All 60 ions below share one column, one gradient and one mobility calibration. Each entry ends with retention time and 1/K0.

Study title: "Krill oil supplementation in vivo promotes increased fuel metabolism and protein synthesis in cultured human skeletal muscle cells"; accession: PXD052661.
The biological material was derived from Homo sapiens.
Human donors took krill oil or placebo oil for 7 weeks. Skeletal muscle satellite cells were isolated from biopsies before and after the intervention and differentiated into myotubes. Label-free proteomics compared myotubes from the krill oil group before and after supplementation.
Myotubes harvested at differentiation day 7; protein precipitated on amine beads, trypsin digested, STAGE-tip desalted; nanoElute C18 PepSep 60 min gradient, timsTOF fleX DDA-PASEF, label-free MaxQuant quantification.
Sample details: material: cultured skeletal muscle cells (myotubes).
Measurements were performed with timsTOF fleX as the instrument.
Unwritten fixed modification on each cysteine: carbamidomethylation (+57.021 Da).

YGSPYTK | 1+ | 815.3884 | 8.3 min | 1.163
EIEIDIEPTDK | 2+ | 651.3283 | 28.0 min | 0.864
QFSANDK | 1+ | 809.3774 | 2.6 min | 1.162
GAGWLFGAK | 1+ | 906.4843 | 29.7 min | 1.265
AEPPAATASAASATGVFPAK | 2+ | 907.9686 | 25.5 min | 1.035
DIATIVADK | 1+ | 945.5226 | 23.4 min | 1.270
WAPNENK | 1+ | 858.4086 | 8.2 min | 1.194
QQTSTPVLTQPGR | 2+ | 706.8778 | 15.2 min | 0.884
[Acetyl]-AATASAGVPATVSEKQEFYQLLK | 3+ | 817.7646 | 41.2 min | 0.969
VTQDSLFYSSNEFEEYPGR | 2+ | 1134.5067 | 34.9 min | 1.109
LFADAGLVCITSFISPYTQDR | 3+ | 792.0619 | 58.0 min | 0.890
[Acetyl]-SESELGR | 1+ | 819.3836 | 12.1 min | 1.185
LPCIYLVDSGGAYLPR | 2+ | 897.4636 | 43.7 min | 1.008
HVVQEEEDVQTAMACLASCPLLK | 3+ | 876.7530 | 44.2 min | 0.988
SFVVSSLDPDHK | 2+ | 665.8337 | 22.8 min | 0.897
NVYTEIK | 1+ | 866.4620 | 12.9 min | 1.231
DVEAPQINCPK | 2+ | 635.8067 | 18.2 min | 0.879
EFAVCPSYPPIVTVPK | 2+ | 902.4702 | 40.2 min | 1.010
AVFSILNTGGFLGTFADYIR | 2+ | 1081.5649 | 61.7 min | 1.118
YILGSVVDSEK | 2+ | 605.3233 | 25.1 min | 0.872
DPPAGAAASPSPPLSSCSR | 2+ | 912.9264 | 19.1 min | 0.991
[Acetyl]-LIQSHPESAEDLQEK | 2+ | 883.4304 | 30.5 min | 1.007
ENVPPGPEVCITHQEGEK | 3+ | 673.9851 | 18.5 min | 0.875
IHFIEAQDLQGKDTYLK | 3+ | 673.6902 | 26.8 min | 0.860
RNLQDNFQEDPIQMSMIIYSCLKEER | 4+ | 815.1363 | 50.0 min | 0.938
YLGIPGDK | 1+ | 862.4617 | 19.8 min | 1.226
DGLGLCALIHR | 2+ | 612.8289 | 33.0 min | 0.857
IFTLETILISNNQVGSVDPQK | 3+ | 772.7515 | 50.6 min | 0.866
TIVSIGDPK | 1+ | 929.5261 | 18.4 min | 1.269
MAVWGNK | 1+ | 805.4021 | 15.0 min | 1.184
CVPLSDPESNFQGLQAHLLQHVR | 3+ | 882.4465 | 38.0 min | 0.928
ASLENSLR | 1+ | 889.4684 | 12.8 min | 1.241
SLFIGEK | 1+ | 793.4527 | 19.8 min | 1.181
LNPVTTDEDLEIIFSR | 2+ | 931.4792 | 47.5 min | 1.040
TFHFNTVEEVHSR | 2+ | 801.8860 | 16.9 min | 0.954
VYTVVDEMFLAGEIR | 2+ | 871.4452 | 49.5 min | 0.999
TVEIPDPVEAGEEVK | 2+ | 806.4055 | 30.9 min | 0.945
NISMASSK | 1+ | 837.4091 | 12.1 min | 1.200
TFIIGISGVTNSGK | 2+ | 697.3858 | 34.6 min | 0.955
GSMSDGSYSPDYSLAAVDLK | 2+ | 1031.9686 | 34.8 min | 1.050
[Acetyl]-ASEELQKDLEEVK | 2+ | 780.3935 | 31.9 min | 0.974
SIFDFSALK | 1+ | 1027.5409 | 41.4 min | 1.274
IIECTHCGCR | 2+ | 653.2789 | 7.3 min | 0.865
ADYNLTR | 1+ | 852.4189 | 11.0 min | 1.195
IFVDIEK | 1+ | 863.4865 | 23.9 min | 1.236
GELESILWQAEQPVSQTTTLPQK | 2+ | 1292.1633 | 46.0 min | 1.207
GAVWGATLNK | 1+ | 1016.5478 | 20.3 min | 1.274
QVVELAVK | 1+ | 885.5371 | 26.4 min | 1.239
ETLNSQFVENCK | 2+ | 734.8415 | 18.3 min | 0.911
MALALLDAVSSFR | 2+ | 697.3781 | 52.9 min | 0.909
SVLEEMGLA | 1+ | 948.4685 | 40.6 min | 1.265
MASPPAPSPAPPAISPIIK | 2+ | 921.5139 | 34.7 min | 1.049
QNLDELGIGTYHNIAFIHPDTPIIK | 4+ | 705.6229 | 42.7 min | 0.879
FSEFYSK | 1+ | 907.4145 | 16.0 min | 1.266
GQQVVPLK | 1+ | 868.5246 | 14.0 min | 1.233
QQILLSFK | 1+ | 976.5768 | 29.5 min | 1.275
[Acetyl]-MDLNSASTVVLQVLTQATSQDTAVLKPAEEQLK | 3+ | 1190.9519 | 65.3 min | 1.120
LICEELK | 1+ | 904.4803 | 16.2 min | 1.265
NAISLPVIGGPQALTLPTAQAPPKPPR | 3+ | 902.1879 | 45.1 min | 1.017
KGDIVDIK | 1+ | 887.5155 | 11.6 min | 1.240